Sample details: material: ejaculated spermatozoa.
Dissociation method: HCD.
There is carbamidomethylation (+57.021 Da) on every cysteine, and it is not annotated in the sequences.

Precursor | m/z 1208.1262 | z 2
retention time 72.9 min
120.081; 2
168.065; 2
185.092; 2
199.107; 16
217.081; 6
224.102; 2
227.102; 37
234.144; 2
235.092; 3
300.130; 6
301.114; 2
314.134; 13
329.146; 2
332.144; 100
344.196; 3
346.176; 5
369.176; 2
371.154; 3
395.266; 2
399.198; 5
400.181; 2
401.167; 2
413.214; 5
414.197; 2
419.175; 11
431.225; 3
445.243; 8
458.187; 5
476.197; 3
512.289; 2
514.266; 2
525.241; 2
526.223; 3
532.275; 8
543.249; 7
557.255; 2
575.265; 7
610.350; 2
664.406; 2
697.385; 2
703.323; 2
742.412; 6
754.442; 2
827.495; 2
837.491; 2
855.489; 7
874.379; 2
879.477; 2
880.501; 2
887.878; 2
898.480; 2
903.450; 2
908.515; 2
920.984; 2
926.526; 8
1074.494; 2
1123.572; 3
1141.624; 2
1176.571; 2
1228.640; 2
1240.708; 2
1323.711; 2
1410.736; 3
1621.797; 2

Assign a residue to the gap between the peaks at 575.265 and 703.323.
The gap equals 128.058 and corresponds to glutamine (Q), which has a residue mass of 128.059.

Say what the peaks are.
y2 +ES at 235.092, y3 +P at 332.144, y4 +S at 419.175, y5 +G at 476.197, y6 +V at 575.265, y7 +Q at 703.323, y9 +GN at 874.379, y11 +SI at 1074.494, b2 +TP at 199.107, b3 +F at 346.176, b4 +V at 445.243, b5 +S at 532.275, b7 +PL at 742.412, b8 +L at 855.489, b9 +A at 926.526, b11 +SQ at 1141.624, b12 +S at 1228.640, y2-H2O at 217.081, y3-H2O at 314.134, y4-H2O at 401.167, y5-H2O at 458.187, y6-H2O at 557.255, b5-H2O at 514.266, b8-H2O at 837.491, b9-H2O at 908.515, b13-H2O at 1323.711, b14-H2O at 1410.736, a8 at 827.495, internal SP at 185.092, internal PE at 227.102, internal GNQ at 300.130, internal PFV at 344.196, internal GSPE at 371.154, internal PLLA at 395.266, internal GNQV at 399.198, internal IGNQ at 413.214, internal PFVS at 431.225, internal PLLASQ at 610.350, F immonium at 120.081

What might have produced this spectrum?
TPFVSPLLASQSLSIGNQVGSPES, probability 99%

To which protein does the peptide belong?
Acrosin-binding protein (ACRBP, Q8NEB7), residues 402 to 425.

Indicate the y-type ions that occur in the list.
y2, y3, y4, y5, y6, y7, y9 and y11.

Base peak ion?
What appears at m/z 332.144 is y3, namely the last 3 residues (PES), charge 1+.